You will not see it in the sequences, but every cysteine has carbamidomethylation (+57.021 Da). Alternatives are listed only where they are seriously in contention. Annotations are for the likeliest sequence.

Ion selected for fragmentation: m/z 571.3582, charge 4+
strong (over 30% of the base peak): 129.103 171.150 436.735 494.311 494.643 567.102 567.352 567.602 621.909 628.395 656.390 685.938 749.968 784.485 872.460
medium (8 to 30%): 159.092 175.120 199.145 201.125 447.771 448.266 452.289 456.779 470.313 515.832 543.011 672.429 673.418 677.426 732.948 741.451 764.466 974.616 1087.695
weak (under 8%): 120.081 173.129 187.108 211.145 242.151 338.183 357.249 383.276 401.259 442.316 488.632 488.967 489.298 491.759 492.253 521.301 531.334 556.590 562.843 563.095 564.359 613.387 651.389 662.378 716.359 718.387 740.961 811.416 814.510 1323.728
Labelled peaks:
ion	m/z
y1 +R	175.120
y8++	515.832
y10++ +VL	621.909
y11++ +Q	685.938
y12++ +Q	749.968
y13+++ +K	543.011
b3 +RLL	383.276
b4 +S	470.313
b5 +W	656.390
b6 +K	784.485
b7++ +Q	456.779
y11-NH3++	677.426
y12-H2O++	740.961
y12-NH3++	741.451
b7-H2O++	447.771
b7-NH3++	448.266
a4	442.316
a5	628.395
precursor-NH3++++	567.102
internal LS-CO	173.129
internal LS	201.125
imm. F	120.081
imm. W	159.092
precursor-NH3++++ isotope	567.352
precursor-NH3++++ 2nd isotope	567.602
Best match: RLLSWKQQVLKLLRTFPR, strong
Formula: C107H180N32O23; Intensity explained: 58%; Backbone bonds with an ion: 8 of 17; Source protein: Protein Smaug homolog 2 (SAMD4B, Q5PRF9); Residues: 519-536; Order not shown by the fragments: R1-L3, V9-L10, K11-P17

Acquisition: The biological source of the sample is Homo sapiens. Protein cleavage by trypsin. The fragments were produced by HCD.